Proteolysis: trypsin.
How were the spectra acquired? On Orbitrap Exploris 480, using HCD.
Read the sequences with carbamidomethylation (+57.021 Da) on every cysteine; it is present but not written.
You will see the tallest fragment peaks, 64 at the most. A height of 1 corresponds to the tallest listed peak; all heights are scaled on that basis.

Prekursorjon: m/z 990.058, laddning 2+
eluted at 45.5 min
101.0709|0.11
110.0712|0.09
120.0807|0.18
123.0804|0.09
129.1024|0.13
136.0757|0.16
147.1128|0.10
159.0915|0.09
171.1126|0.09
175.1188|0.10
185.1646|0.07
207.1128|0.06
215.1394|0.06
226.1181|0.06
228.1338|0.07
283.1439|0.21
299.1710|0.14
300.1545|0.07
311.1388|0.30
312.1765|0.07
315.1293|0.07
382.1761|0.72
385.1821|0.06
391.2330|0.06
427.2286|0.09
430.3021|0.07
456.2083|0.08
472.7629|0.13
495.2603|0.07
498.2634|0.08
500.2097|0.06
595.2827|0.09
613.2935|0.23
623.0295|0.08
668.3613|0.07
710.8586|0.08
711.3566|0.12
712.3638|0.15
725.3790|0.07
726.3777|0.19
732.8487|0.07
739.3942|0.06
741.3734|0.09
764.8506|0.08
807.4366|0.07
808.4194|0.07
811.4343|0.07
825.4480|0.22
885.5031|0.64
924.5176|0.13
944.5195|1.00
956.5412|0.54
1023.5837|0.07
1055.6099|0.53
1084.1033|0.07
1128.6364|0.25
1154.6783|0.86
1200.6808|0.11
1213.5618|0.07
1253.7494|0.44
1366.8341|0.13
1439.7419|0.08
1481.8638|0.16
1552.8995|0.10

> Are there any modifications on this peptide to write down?
No modifications to list.

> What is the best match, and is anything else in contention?
1) IGQQADLVVVAPATADVLAK, probability 0.99

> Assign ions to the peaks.
- 147.1128: y1
- 430.3021: y4
- 885.5031: y9
- 956.5412: y10
- 1055.6099: y11
- 1154.6783: y12
- 1253.7494: y13
- 1366.8341: y14
- 1481.8638: y15
- 1552.8995: y16
- 171.1126: b2
- 299.1710: b3
- 427.2286: b4
- 498.2634: b5
- 613.2935: b6
- 726.3777: b7
- 825.4480: b8
- 924.5176: b9
- 1023.5837: b10
- 129.1024: y1-H2O
- 595.2827: b6-H2O
- 807.4366: b8-H2O
- 808.4194: b8-NH3
- 300.1545: internal-ADL
- 315.1293: internal-QAD
- 385.1821: internal-GQQA
- 456.2083: internal-PATAD
- 101.0709: imm(Q)

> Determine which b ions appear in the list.
b2, b3, b4, b5, b6, b7, b8, b9 and b10.